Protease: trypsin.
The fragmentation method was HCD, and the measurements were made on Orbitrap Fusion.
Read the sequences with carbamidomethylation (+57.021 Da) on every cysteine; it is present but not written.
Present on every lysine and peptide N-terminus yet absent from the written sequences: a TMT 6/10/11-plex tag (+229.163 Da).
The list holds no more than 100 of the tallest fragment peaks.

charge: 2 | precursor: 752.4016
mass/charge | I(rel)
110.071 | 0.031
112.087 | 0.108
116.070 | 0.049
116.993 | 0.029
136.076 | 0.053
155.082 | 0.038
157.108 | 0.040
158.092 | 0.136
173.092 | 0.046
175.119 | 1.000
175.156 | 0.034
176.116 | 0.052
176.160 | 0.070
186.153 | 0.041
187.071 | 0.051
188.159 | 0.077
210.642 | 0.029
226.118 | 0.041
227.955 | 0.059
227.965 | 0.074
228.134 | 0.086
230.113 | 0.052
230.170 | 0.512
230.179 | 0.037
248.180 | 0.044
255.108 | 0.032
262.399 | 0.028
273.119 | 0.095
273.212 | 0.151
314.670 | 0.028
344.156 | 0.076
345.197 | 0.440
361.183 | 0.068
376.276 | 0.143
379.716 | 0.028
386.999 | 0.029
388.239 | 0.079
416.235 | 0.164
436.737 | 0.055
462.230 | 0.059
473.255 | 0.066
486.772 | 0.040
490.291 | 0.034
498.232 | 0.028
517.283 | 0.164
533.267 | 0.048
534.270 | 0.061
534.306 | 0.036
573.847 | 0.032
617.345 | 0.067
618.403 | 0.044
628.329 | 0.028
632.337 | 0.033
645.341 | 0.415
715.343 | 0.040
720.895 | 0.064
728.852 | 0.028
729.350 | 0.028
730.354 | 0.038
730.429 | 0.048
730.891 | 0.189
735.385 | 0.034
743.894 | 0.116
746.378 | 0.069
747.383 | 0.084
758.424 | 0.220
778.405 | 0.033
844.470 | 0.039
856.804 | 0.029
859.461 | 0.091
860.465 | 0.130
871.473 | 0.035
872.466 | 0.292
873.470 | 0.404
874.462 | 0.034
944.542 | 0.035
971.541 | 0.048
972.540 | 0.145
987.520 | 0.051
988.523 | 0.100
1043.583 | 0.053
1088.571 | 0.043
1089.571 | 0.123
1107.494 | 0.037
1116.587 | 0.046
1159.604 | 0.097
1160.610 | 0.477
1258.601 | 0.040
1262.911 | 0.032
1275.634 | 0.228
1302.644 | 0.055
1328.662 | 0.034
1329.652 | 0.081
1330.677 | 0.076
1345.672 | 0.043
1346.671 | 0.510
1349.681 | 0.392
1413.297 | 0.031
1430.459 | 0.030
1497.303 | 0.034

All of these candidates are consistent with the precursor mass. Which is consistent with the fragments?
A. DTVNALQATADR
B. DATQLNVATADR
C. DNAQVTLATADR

The answer is B, DATQLNVATADR.

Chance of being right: 0.99
Assignments:
112.087  immonium R-NH3
157.108  y1-H2O
158.092  y1-NH3
175.119  y1
230.170  cleaved tag
273.119  y2-NH3
344.156  y3-NH3
345.197  b1
361.183  y3
388.239  a2
416.235  b2
462.230  y4
517.283  b3
533.267  y5
617.345  a4
632.337  y6
645.341  b4
729.350  y7-NH3
730.429  a5
743.894  precursor-NH3++
746.378  y7
758.424  b5
844.470  a6
859.461  y8
872.466  b6
971.541  b7
987.520  y9
1088.571  y10
1159.604  y11